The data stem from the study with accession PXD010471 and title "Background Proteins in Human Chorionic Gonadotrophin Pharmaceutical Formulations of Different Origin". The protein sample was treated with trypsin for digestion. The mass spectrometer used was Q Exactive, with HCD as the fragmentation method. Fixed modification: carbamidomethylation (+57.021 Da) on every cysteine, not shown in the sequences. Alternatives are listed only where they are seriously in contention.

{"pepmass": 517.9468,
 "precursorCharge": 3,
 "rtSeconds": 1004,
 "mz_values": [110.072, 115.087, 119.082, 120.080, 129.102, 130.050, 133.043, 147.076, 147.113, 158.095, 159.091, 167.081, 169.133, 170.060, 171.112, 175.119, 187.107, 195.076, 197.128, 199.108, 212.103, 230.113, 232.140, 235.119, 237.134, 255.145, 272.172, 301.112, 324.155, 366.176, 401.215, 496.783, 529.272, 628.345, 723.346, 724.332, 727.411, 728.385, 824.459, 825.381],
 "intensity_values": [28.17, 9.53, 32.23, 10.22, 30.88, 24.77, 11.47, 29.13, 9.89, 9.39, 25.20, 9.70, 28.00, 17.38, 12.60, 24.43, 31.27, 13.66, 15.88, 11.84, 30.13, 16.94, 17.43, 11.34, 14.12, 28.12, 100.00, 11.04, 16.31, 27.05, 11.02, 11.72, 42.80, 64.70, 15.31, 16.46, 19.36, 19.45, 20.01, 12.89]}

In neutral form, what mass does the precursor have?
With 1.00728 as the proton mass, (m/z − 1.00728) × 3 = 1550.819 Da.

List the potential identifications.
1. WLKNDAPVVQEPR - 99%

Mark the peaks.
y1-NH3+ 158.095, imm W 159.091, int(PV-CO) 169.133, y1+ 175.119, int(PV) 197.128, y2-NH3+ 255.145, y2+ 272.172, int(NDA) 301.112, y3+ 401.215, y4+ 529.272, y5+ 628.345, y6+ 727.411, y7+ 824.459

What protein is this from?
Tyrosine-protein kinase transmembrane receptor ROR2 (ROR2, Q01974), residues 95 to 107.

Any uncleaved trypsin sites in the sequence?
1 altogether: after K3.